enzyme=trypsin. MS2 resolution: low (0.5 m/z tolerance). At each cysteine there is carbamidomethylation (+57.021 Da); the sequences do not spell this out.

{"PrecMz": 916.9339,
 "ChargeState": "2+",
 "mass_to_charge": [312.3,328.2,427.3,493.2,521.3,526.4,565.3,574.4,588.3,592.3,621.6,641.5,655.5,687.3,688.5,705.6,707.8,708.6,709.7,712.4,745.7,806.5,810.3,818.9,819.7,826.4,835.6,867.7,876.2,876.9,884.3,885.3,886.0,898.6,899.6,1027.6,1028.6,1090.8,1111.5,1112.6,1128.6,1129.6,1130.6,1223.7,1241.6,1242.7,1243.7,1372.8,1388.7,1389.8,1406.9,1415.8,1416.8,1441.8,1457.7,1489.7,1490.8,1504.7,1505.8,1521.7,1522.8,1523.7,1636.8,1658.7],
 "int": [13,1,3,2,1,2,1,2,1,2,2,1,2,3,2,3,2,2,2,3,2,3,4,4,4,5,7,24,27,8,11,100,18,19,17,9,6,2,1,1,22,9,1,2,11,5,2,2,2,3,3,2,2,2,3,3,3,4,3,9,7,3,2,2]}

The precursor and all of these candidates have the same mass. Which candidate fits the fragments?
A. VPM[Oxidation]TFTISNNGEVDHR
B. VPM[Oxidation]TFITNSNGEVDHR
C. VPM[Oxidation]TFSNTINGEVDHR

B, peptide VPM[Oxidation]TFITNSNGEVDHR.

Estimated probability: 99%
Fragment annotation: 312.3 y2+; 526.4 y4+; 655.5 y5+; 712.4 y6+; 826.4 y7+; 1027.6 y9+; 1128.6 y10+; 1241.6 y11+; 621.6 y11++; 1489.7 y13+; 745.7 y13++; 818.9 y14++; 867.7 y15++; 705.6 b6+; 806.5 b7+; 1406.9 b13+; 1521.7 b14+; 1658.7 b15+; 574.4 b5-H2O+; 687.3 b6-H2O+; 1389.8 b13-NH3+; 1504.7 b14-NH3+; 688.5 b6-H2O+ M+1; 1028.6 y9+ M+1; 1129.6 y10+ M+1; 1242.7 y11+ M+1; 1490.8 y13+ M+1; 1505.8 b14-NH3+ M+1; 1522.8 b14+ M+1